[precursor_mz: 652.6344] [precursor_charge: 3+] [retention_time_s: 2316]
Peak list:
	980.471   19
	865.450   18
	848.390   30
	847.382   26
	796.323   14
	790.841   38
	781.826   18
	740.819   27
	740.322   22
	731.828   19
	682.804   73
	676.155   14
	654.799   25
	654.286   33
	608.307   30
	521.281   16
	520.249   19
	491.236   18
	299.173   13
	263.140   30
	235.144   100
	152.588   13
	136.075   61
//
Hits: {"YVLTDGPDDDEKSC(pam)SLK": "70%"}
Observed mass: 1954.881 Da
Peak assignments: {"imm(Y)": 136.075, "a2": 235.144, "b2": 263.140, "y4": 521.281, "y5": 608.307, "y11++": 654.286, "y12++": 682.804, "y13++": 740.322, "y13++ isotope": 740.819, "y14++": 790.841, "b14-H2O++": 796.323, "y15++": 847.382, "y7": 865.450, "y8": 980.471}

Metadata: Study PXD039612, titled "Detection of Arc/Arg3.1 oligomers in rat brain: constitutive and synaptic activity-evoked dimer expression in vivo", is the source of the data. The sample was obtained from Rattus norvegicus. Digested with trypsin. The instrument in this experiment was Orbitrap Exploris 480; ions were fragmented by HCD.